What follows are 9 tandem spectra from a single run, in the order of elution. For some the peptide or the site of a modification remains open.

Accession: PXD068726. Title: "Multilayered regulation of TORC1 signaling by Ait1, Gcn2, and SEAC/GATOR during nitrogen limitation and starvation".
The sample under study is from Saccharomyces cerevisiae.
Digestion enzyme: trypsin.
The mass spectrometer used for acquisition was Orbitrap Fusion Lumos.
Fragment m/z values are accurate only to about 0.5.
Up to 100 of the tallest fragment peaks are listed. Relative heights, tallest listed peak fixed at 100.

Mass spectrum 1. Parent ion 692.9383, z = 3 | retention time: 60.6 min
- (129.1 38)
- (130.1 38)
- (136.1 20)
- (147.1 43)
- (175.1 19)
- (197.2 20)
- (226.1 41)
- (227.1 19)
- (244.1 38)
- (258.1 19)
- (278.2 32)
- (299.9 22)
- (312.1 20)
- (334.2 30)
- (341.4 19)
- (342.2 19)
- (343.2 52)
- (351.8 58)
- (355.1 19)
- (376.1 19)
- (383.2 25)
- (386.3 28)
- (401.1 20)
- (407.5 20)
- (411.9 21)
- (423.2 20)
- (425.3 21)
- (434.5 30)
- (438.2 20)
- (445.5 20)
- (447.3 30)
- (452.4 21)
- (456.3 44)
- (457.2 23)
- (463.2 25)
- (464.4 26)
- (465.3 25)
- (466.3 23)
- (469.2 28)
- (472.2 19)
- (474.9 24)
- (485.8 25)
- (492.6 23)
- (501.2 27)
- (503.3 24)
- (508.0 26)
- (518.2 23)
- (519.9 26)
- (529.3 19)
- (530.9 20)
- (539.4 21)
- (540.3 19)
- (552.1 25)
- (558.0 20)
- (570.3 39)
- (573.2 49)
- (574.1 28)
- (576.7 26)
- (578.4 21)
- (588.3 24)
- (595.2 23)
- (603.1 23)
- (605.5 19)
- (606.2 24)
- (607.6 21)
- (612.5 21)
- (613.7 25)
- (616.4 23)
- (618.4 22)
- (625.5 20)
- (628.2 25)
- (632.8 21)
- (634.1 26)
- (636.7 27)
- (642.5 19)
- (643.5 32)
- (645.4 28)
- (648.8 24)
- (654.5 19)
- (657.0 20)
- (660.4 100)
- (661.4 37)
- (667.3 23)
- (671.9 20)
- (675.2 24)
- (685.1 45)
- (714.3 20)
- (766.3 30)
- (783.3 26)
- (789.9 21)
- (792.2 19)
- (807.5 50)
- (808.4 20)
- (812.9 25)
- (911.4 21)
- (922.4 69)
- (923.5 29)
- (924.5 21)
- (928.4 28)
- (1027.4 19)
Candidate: DNRDS(ph)DQDQDFSSAHMK picked at isotope +1
Confidence in the match: very high, 99%
Not ruled out: none
Peak annotations: 922.4 (y8), 343.2 (b6-H3PO4 2+), 807.5 (y7), 573.2 (y5), 685.1 (b6-H3PO4), 456.3 (b7 2+), 147.1 (y1), 570.3 (b5-H3PO4), 129.1 (y1-H2O), 278.2 (y2), 923.5 (y8 isotope), 386.3 (b3), 501.2 (b4), 783.3 (b6), 911.4 (b7), 808.4 (y7 isotope)

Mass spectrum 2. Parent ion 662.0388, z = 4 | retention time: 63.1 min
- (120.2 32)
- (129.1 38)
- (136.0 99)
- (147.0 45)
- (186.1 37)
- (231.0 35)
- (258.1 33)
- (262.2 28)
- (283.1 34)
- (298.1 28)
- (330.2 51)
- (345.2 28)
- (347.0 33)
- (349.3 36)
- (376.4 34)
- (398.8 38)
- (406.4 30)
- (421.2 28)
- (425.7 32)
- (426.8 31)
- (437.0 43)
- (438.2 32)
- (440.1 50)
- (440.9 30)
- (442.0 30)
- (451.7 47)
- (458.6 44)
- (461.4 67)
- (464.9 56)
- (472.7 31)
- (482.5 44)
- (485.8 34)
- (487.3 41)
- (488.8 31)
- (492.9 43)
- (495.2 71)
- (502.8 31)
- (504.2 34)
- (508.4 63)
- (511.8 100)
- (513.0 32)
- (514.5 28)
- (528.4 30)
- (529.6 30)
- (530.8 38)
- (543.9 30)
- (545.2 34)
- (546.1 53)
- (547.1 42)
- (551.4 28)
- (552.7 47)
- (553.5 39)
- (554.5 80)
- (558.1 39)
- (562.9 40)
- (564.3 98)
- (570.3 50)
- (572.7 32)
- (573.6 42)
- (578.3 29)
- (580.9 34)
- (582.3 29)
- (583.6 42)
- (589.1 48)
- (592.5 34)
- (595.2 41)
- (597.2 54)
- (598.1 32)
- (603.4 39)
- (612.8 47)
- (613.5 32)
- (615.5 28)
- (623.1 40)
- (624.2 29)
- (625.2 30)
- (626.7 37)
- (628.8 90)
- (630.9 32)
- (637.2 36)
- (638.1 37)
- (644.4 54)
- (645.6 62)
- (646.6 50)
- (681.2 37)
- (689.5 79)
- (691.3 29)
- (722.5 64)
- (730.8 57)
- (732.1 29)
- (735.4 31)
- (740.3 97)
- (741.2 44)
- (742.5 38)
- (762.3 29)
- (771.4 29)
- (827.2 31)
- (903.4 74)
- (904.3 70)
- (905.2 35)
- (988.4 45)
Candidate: LTDHSGEYFTSNSTSS(ph)LNHHSSR picked at isotope +1
Confidence in the match: low, 40%
Not ruled out: LTDHSGEYFTSNSTS(ph)SLNHHSSR picked at isotope +1 (very low, 30%); LTDHSGEYFTSNST(ph)SSLNHHSSR picked at isotope +1 (very low, 5%); LTDHSGEYFTSNS(ph)TSSLNHHSSR picked at isotope +1 (very low, 5%)
Positional isomers that this scan does not fully resolve.
Peak annotations for the leading candidate: 136.0 (Imm-Y), 740.3 (b7), 903.4 (b8), 330.2 (b3), 741.2 (b7 isotope), 349.3 (y3), 120.2 (Imm-F), 262.2 (y2)

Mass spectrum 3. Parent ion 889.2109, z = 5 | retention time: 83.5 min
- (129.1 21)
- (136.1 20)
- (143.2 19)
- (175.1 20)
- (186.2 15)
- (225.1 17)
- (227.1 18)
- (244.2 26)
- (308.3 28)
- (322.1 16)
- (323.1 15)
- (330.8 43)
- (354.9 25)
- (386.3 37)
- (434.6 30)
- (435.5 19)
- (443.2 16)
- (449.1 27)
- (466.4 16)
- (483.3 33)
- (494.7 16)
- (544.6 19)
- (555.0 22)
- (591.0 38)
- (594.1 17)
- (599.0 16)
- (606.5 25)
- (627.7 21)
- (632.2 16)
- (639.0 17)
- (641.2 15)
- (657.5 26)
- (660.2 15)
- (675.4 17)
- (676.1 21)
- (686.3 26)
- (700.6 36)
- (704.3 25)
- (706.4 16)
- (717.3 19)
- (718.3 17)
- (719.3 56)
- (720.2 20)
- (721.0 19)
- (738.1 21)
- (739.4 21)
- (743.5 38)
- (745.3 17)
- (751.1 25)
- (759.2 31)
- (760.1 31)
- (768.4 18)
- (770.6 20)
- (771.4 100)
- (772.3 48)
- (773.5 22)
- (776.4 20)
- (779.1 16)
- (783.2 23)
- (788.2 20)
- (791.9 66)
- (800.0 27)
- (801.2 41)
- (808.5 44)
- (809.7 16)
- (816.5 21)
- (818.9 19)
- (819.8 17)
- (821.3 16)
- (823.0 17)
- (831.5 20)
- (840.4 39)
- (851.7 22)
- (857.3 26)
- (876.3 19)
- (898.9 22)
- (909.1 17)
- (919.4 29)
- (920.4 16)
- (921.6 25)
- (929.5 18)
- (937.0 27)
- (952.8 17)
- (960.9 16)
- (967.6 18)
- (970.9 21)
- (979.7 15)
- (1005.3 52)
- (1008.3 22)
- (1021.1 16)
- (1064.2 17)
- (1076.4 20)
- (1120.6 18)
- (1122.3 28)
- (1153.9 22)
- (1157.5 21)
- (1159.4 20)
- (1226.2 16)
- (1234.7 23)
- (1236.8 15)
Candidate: YERPPQPPPAY(ph)DPNHRPPSSSENSAAANVNDGQTPYHFR picked at isotope +1
Confidence in the match: very low, 30%
Not ruled out: YERPPQPPPAYDPNHRPPS(ph)SSENSAAANVNDGQTPYHFR picked at isotope +1 (very low, 15%); YERPPQPPPAYDPNHRPPSSSENS(ph)AAANVNDGQTPYHFR picked at isotope +1 (very low, 15%); YERPPQPPPAYDPNHRPPSSS(ph)ENSAAANVNDGQTPYHFR picked at isotope +1 (very low, 15%)
Positional isomers that this scan does not fully resolve.
Peak annotations for the leading candidate: 771.4 (b6), 719.3 (y5), 1005.3 (y8), 772.3 (b6 isotope), 386.3 (b6 2+), 483.3 (b8 2+), 449.1 (b3), 720.2 (y5 isotope), 175.1 (y1), 136.1 (Imm-Y), 1120.6 (y9), 225.1 (b3 2+), 322.1 (y2), 1226.2 (b21 2+)

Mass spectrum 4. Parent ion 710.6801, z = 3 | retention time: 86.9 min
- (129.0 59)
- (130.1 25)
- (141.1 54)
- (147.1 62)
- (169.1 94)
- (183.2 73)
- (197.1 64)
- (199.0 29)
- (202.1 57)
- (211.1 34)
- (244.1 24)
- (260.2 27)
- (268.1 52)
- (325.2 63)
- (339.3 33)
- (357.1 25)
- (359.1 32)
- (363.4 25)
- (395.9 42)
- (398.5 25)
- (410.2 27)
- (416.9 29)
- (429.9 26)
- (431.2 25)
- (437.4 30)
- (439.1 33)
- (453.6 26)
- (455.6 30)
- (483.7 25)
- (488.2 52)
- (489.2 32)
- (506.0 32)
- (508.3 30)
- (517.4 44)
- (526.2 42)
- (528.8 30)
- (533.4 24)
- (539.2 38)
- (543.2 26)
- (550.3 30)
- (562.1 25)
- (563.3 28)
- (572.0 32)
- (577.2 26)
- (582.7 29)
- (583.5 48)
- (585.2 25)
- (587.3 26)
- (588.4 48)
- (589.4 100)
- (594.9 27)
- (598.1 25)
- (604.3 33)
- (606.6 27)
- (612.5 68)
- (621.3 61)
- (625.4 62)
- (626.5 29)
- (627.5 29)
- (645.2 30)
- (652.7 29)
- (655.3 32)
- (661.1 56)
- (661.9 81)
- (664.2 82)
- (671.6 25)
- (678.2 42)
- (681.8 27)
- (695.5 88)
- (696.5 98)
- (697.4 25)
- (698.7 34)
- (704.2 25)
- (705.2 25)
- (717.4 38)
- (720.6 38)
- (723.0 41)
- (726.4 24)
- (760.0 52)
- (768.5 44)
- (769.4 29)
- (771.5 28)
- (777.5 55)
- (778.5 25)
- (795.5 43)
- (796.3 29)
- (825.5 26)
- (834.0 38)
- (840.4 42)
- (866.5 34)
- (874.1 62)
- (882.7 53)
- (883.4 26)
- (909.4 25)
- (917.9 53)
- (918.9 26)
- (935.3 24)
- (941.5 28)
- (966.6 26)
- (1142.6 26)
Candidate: VPAPLNLS(ph)DSNTNTHGGNIK picked at isotope +1
Confidence in the match: high, 90%
Not ruled out: VPAPLNLSDS(ph)NTNTHGGNIK picked at isotope +1 (very low, 5%)
Positional isomers that this scan does not fully resolve.
Peak annotations for the leading candidate: 169.1 (a2), 197.1 (b2), 625.4 (y6), 147.1 (y1), 129.0 (y1-H2O), 268.1 (b3), 488.2 (y5), 840.4 (y8), 572.0 (y11 2+), 645.2 (b12 2+ or y18 3+), 626.5 (y6 isotope), 941.5 (y9), 260.2 (y2), 594.9 (b11 2+), 1142.6 (y11), 431.2 (y4), 357.1 (y3-NH3), 935.3 (b18 2+), 726.4 (y7)

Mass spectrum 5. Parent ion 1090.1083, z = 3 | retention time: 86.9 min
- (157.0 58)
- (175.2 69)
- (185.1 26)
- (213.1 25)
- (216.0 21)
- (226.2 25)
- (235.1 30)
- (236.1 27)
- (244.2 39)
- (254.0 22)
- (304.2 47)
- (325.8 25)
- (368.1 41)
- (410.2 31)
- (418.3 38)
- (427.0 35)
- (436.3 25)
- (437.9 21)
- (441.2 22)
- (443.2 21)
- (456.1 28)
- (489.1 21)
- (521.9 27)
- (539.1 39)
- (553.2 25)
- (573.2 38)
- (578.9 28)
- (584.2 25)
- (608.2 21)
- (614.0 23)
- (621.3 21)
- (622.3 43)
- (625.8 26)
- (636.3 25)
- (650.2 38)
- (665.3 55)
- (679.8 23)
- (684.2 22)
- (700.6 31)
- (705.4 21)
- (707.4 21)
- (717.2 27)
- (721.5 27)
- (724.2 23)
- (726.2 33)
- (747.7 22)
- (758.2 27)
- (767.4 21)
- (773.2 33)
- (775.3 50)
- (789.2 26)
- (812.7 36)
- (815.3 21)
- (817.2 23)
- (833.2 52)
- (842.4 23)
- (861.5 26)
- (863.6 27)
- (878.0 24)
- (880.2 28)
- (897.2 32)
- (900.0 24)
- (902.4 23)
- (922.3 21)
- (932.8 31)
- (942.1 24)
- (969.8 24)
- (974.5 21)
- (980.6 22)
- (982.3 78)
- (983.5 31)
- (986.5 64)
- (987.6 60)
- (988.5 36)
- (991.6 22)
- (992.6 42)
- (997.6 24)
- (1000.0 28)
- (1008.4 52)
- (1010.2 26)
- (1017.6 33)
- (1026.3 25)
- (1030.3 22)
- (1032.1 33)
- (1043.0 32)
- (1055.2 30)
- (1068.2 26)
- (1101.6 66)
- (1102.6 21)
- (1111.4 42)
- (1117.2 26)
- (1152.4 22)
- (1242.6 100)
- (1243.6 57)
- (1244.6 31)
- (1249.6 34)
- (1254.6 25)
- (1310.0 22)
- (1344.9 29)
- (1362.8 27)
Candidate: SPS(ph)NSSLNTS(ph)VASSNEESSPHTSNC(cam)LEER picked at isotope +1
Confidence in the match: very low, 15%
Not ruled out: SPS(ph)NSS(ph)LNTSVASSNEESSPHTSNC(cam)LEER picked at isotope +1 (very low, 15%); S(ph)PSNSS(ph)LNTSVASSNEESSPHTSNC(cam)LEER picked at isotope +1 (very low, 10%); SPS(ph)NS(ph)SLNTSVASSNEESSPHTSNC(cam)LEER picked at isotope +1 (very low, 10%)
Positional isomers that this scan does not fully resolve.
Peak annotations for the leading candidate: 1242.6 (y10), 982.3 (y17 2+), 175.2 (y1), 1243.6 (y10 isotope), 1008.4 (y8), 304.2 (y2), 368.1 (b4-H3PO4), 1017.6 (y18 2+), 185.1 (b2), 553.2 (b5), 969.8 (b18 2+), 254.0 (b3-H3PO4)

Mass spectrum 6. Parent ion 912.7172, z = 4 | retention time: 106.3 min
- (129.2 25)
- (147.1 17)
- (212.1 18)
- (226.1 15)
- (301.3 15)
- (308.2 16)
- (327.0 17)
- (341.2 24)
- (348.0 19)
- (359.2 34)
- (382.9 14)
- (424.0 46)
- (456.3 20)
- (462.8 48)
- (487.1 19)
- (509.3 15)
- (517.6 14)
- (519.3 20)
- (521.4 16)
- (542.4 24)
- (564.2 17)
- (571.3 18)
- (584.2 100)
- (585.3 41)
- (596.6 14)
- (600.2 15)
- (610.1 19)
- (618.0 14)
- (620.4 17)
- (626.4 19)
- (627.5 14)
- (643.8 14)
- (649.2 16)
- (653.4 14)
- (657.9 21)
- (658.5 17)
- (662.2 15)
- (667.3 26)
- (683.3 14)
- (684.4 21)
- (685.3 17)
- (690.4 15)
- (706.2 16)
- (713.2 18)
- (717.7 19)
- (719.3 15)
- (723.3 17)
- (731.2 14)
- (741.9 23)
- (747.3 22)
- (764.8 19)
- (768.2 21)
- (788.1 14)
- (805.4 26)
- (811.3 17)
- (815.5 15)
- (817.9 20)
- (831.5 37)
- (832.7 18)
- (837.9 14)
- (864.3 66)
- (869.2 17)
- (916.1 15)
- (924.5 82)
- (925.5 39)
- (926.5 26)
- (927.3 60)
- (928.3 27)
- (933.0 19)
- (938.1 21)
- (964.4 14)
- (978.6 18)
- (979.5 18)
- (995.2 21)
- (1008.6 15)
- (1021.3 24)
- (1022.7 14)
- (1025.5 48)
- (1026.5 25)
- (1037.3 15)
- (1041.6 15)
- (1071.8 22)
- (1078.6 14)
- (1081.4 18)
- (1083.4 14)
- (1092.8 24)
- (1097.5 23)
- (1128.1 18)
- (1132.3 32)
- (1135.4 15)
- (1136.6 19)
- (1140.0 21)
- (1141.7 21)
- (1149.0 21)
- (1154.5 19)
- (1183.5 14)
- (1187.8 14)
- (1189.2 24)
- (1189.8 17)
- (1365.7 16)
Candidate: EGS(ph)PAILTTGKPSSRPQDAPPLIVETPNEPGAPSR picked at isotope +1
Confidence in the match: moderate, 75%
Not ruled out: none
Peak annotations: 584.2 (y6), 924.5 (y9), 1025.5 (y10), 462.8 (y9 2+), 585.3 (y6 isotope), 925.5 (y9 isotope), 359.2 (y3), 1132.3 (b22-H2O 2+), 1026.5 (y10 isotope), 341.2 (y3-H2O), 519.3 (b11-H3PO4 2+), 1154.5 (y11), 1136.6 (y11-H2O)

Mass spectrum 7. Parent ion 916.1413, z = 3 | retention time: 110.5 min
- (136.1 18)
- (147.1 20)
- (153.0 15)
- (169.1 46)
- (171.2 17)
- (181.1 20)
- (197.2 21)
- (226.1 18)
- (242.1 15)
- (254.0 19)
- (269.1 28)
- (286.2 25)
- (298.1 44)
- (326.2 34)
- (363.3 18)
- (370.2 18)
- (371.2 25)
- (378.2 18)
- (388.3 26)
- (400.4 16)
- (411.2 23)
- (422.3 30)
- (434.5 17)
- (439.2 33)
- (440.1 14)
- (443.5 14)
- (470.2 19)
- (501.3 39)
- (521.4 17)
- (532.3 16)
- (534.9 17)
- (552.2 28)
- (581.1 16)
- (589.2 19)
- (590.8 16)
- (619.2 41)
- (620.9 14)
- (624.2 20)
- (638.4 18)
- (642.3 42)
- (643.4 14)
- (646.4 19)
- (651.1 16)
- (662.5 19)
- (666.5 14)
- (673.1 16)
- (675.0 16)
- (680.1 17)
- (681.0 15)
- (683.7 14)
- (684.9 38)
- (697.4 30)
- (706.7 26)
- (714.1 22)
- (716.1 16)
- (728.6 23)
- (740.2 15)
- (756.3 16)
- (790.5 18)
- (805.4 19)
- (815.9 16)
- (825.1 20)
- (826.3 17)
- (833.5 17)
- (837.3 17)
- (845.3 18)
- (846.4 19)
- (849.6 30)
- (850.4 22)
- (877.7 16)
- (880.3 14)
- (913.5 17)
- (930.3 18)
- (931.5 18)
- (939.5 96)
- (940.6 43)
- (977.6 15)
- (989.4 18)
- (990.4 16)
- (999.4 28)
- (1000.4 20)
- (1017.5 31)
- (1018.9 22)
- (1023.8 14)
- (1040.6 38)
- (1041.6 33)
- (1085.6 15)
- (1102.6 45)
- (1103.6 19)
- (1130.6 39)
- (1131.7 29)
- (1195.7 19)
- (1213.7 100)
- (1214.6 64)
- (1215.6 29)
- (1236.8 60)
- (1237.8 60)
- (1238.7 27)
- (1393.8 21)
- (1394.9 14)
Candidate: ERPSTANSSSITPT(ph)PVTPNNLIQIK picked at isotope +1
Confidence in the match: moderate, 65%
Not ruled out: ERPSTANSSSIT(ph)PTPVTPNNLIQIK picked at isotope +1 (very low, 30%)
Positional isomers that this scan does not fully resolve.
Peak annotations for the leading candidate: 939.5 (y8), 1236.8 (y11), 940.6 (y8 isotope), 642.3 (b6), 501.3 (y4), 1130.6 (b11), 1040.6 (y9), 1017.5 (b10 or b20-H3PO4 2+), 1131.7 (b11 isotope), 269.1 (b2-NH3), 388.3 (y3), 371.2 (y3-NH3), 286.2 (b2 or b5 2+), 728.6 (y6), 147.1 (y1), 470.2 (b4), 930.3 (b9), 756.3 (b7), 643.4 (b6 isotope)

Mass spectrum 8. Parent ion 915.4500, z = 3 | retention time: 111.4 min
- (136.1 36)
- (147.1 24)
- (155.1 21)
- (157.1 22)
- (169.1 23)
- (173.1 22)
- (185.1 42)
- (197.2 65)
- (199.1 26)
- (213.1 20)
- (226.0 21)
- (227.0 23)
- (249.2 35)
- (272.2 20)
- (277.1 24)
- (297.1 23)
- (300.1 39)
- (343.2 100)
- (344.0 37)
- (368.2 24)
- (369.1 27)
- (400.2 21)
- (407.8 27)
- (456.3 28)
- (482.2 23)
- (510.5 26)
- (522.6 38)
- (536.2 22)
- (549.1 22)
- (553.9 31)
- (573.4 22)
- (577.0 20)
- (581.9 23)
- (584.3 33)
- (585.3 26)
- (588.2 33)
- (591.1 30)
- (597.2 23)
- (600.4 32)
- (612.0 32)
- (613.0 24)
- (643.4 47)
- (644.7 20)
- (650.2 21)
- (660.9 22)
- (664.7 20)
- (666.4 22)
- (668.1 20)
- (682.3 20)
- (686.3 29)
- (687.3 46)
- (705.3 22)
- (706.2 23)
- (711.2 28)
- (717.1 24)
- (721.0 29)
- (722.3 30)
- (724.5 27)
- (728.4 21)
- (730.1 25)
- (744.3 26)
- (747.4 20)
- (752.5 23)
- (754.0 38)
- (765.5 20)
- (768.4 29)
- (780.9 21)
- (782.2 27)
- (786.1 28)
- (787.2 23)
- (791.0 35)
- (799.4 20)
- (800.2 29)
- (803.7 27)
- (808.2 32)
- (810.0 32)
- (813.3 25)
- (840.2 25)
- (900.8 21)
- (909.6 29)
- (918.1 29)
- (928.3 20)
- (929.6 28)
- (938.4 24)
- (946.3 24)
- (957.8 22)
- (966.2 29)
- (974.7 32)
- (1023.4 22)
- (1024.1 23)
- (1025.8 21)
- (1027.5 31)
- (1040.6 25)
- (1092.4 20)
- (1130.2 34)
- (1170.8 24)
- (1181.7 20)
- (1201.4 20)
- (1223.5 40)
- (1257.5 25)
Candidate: GNQSLVVLTES(ph)KGEYENETELPVK picked at isotope +1
Confidence in the match: low, 45%
Not ruled out: GNQSLVVLT(ph)ESKGEYENETELPVK picked at isotope +1 (low, 40%); GNQSLVVLTESKGEYENET(ph)ELPVK picked at isotope +1 (very low, 5%); GNQS(ph)LVVLTESKGEYENETELPVK picked at isotope +1 (very low, 5%)
Positional isomers that this scan does not fully resolve.
Peak annotations for the leading candidate: 343.2 (y3), 300.1 (b3), 136.1 (Imm-Y), 1130.2 (y20-H3PO4 2+), 974.7 (y17-H3PO4 2+), 768.4 (y13 2+), 918.1 (y16-H3PO4 2+), 686.3 (y6), 456.3 (y4), 929.6 (y8), 369.1 (b4-H2O), 147.1 (y1), 482.2 (b5-H2O), 1023.4 (y17 2+ or b10-H2O), 272.2 (a3)

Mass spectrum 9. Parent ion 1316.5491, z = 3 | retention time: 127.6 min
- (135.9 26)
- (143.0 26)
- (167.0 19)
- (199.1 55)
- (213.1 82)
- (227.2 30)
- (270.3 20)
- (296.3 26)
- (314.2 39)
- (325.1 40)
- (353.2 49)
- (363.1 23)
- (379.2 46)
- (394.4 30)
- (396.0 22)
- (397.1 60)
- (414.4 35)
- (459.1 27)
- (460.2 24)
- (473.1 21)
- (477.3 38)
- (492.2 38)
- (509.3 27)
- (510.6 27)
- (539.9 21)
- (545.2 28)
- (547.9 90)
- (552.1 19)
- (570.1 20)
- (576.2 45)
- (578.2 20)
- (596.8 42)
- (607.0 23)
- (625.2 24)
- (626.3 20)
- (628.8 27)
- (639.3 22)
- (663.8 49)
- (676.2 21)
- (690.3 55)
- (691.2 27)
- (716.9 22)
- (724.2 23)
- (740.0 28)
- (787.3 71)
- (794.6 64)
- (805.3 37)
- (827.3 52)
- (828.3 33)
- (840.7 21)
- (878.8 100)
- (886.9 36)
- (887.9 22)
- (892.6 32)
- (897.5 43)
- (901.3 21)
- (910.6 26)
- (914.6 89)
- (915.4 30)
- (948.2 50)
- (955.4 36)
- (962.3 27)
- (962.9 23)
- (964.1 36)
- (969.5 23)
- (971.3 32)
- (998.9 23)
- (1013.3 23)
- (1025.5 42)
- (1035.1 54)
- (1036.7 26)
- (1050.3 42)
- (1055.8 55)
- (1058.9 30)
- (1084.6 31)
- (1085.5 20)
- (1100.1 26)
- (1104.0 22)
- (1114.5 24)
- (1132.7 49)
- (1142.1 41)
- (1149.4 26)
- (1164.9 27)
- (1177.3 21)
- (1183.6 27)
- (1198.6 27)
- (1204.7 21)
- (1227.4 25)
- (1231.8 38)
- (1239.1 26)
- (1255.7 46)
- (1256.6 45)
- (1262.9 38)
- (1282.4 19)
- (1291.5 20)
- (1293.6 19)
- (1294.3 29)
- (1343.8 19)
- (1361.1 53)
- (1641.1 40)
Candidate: LLPDTT(ph)LNY(ph)GSDEESDNGEFN(deam)GYGNAVSHNVNTSR
Confidence in the match: very low, 25%
Not ruled out: LLPDTT(ph)LNY(ph)GSDEESDN(deam)GEFNGYGNAVSHNVNTSR (very low, 25%); LLPDTT(ph)LN(deam)Y(ph)GSDEESDNGEFNGYGNAVSHNVNTSR (very low, 10%); LLPDTT(ph)LNYGSDEES(ph)DNGEFNGYGNAVSHNVNTSR picked at isotope +1 (very low, 5%)
Peak annotations for the leading candidate: 914.6 (y8), 199.1 (a2), 690.3 (y6), 827.3 (y7), 948.2 (b8), 1255.7 (y12), 1256.6 (y12 isotope), 576.2 (y5), 477.3 (y4), 964.1 (b17-H3PO4 2+), 828.3 (y7 isotope), 1084.6 (y10), 227.2 (b2), 915.4 (y8 isotope), 691.2 (y6 isotope), 1198.6 (y11), 459.1 (y4-H2O), 962.3 (y18 2+), 296.3 (a3), 135.9 (Imm-Y), 1013.3 (y9 or b17 2+), 363.1 (y3), 1085.5 (y10 isotope)